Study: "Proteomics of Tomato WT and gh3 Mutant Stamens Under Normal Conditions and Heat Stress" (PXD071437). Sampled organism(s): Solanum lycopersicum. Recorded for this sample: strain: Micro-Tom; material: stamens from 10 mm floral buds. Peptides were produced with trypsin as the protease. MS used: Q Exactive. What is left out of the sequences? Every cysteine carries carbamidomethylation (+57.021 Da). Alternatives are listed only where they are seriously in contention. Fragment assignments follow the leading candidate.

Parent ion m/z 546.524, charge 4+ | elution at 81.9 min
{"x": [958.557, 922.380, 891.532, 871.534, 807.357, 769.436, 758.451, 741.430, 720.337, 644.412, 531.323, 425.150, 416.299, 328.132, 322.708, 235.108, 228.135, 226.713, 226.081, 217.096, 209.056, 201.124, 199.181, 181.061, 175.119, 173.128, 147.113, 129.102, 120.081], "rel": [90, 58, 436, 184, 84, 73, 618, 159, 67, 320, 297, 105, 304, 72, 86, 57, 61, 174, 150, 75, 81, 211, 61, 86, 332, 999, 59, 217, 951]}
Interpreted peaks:
175.119 → y1
416.299 → y3
531.323 → y4
644.412 → y5
322.708 → y5++
758.451 → y6
871.534 → y7
958.557 → y8
741.430 → y6-NH3
226.081 → b2-H2O
173.128 → int(SI-CO)
201.124 → int(SI)
228.135 → int(IN)
120.081 → F immonium
Candidate: ENFDFRPGMMSINLDLKR
Conf.: 90%
Modifications: none; Molecular formula: C95H151N27O28S2; Calculated mass: 2182.0663 Da; Intensity explained: 74%; Neutral mass: 2182.067 Da; Order not shown by the fragments: E1-M10, L16-K17